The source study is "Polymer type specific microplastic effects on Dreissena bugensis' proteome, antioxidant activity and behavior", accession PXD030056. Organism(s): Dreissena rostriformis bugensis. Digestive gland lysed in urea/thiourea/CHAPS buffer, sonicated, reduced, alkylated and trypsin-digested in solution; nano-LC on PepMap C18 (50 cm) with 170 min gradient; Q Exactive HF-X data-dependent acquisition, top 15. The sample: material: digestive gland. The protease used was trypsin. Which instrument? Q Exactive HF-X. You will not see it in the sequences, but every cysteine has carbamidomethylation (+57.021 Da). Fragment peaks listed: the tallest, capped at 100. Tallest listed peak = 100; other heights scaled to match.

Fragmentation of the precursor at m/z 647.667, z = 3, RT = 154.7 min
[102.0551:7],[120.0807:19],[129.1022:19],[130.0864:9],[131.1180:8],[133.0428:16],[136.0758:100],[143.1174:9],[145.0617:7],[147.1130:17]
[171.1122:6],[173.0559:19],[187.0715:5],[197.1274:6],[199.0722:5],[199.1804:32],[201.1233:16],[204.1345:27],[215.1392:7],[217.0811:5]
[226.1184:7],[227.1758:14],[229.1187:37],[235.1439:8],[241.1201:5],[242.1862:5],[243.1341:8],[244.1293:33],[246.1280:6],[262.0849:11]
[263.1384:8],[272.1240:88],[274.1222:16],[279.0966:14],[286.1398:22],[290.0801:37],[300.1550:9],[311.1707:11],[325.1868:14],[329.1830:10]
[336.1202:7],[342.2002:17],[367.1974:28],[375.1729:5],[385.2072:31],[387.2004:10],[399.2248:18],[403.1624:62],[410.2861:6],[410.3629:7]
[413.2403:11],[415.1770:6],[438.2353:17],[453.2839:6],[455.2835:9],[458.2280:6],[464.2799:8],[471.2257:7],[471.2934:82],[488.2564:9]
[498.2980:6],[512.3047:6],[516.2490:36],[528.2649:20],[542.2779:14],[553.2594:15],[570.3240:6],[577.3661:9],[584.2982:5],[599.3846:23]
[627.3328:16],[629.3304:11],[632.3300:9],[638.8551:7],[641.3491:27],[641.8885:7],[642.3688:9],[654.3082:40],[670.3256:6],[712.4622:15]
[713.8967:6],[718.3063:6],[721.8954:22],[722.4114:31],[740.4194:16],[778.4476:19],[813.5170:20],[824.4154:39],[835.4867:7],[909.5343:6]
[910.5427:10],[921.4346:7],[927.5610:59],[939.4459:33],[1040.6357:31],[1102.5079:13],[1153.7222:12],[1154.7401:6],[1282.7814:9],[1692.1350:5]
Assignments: 147.1130 is y1, 204.1345 is y2, 367.1974 is y3, 438.2353 is y4, 553.2594 is y5, 654.3082 is y6, 824.4154 is y8, 939.4459 is y9, 1102.5079 is y10, 229.1187 is b2, 342.2002 is b3, 455.2835 is b4, 641.3491 is b6, 740.4194 is b7, 129.1022 is y1-H2O, 130.0864 is y1-NH3, 921.4346 is y9-H2O, 722.4114 is b7-H2O, 201.1233 is a2, 286.1398 is DAV internal, 300.1550 is LDA internal, 336.1202 is YDG internal, 385.2072 is DAVV internal, 399.2248 is LDAV internal, 413.2403 is LLDA internal, 102.0551 is immonium E, 136.0758 is immonium Y
Best match: VELLDAVVYDGLTDAYGK
Estimated probability: 99%
Modified residues: none
Molecular formula: C88H137N19O30
Theoretical neutral mass: 1939.9779 Da
Bonds covered: 14 of 17
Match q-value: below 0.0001